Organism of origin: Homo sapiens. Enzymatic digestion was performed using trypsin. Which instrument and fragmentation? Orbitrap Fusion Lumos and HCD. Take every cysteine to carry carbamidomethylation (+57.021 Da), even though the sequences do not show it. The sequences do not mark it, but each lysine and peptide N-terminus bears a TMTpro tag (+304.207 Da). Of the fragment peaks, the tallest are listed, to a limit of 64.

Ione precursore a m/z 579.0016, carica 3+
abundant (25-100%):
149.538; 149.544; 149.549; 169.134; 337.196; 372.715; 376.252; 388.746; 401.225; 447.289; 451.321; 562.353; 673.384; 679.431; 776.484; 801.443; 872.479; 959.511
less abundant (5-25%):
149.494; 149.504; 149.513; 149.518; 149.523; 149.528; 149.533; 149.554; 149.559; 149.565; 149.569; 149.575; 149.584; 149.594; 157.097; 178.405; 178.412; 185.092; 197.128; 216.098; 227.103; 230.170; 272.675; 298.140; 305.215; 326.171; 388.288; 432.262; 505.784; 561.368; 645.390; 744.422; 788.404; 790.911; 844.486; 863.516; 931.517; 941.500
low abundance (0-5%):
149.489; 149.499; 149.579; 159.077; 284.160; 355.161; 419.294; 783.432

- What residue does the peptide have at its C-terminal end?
  Residue: lysine (K).

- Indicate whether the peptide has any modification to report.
  No, nothing to report.

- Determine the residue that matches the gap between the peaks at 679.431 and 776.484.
  gap=97.053; residue=proline (P); residue mass=97.053

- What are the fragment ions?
  451.321 y1+ | 679.431 y3+ | 776.484 y4+ | 388.746 y4++ | 863.516 y5+ | 432.262 y5++ | 376.252 b1+ | 447.289 b2+ | 673.384 b4+ | 744.422 b5+ | 801.443 b6+ | 872.479 b7+ | 959.511 b8+ | 562.353 y2-H2O+ | 783.432 b6-H2O+ | 941.500 b8-H2O+ | 419.294 a2+ | 645.390 a4+ | 844.486 a7+ | 931.517 a8+ | 157.097 SP-CO internal | 159.077 AS internal | 169.134 PV-CO internal | 185.092 SP internal | 197.128 PV internal | 216.098 GAS internal | 227.103 PE internal | 284.160 SPV internal | 298.140 APE internal | 326.171 PVE internal | 355.161 PEAG internal | 305.215 whole tag

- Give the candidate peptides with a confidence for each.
  AAPEAGASPVEK
Match confidence: almost certain
Could also be: none in contention

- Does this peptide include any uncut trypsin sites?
  It has none.

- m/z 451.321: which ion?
  m/z 451.321: y1+, the last residue (K), charge 1+.